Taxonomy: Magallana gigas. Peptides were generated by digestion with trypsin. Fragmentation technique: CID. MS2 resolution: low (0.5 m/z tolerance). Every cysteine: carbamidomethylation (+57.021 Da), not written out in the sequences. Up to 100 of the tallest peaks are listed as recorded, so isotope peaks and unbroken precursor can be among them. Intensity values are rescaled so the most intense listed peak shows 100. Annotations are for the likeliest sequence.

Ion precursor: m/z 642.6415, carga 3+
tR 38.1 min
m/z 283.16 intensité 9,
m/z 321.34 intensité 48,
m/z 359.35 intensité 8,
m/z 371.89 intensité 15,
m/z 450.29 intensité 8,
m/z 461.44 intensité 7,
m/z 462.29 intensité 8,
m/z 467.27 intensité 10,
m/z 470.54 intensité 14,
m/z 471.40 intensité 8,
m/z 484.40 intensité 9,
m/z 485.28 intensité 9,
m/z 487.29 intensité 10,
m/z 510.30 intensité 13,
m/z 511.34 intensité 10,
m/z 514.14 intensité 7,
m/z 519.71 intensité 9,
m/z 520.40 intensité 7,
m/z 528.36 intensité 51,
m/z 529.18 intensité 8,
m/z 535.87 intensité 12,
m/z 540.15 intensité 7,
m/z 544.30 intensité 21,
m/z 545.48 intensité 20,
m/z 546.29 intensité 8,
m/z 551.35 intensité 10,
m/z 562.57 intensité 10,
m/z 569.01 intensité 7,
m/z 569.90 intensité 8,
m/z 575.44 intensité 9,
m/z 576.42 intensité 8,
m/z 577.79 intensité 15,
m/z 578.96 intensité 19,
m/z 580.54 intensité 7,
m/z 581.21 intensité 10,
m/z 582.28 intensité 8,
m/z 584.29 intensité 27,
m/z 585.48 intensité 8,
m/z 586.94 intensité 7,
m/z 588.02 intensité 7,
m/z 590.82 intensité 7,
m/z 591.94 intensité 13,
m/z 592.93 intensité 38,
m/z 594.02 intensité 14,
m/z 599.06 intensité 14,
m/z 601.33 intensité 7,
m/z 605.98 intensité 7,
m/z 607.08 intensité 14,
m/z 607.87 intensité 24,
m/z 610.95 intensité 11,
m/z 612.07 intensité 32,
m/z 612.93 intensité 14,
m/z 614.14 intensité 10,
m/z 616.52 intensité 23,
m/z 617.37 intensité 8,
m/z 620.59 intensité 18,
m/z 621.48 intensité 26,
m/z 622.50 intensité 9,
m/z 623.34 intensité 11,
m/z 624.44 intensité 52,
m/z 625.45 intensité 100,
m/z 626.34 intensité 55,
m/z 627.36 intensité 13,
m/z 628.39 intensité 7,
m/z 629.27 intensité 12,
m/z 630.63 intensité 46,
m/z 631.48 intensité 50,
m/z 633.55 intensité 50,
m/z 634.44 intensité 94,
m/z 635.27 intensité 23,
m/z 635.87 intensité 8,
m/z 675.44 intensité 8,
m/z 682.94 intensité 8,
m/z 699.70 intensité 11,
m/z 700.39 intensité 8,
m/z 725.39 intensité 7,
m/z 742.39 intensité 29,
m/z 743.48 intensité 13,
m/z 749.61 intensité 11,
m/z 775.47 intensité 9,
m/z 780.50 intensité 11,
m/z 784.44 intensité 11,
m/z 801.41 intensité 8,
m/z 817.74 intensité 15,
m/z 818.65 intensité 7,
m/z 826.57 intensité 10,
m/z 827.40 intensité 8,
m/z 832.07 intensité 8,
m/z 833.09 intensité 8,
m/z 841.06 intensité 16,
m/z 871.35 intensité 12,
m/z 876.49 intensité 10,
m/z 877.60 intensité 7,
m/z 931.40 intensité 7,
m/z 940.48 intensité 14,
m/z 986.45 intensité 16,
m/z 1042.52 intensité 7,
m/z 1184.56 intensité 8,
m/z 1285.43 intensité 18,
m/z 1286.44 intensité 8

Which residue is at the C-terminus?
R, that is, arginine.

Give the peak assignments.
359.35: y3
487.29: y4
544.30: y5
321.34: y6²⁺
742.39: y7
371.89: y7²⁺
871.35: y8
986.45: y9
601.33: y11²⁺
510.30: b4
940.48: b8
528.36: b9²⁺
592.93: b10²⁺
1285.43: b11
841.06: b15²⁺
876.49: b16²⁺
623.34: y6-H2O
634.44: b11-H2O²⁺
682.94: b12-H2O²⁺
775.47: b14-H2O²⁺
832.07: b15-H2O²⁺
784.44: b14²⁺ or a7
743.48: y7 iso1
1286.44: b11 iso1

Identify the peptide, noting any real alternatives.
ICHVTNSQDETPGQLAR [high]

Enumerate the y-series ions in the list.
y3, y4, y5, y6, y7, y8, y9 and y11.

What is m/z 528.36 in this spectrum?
That's b9²⁺ at m/z 528.36, in other words the first 9 residues (ICHVTNSQD), charge 2+.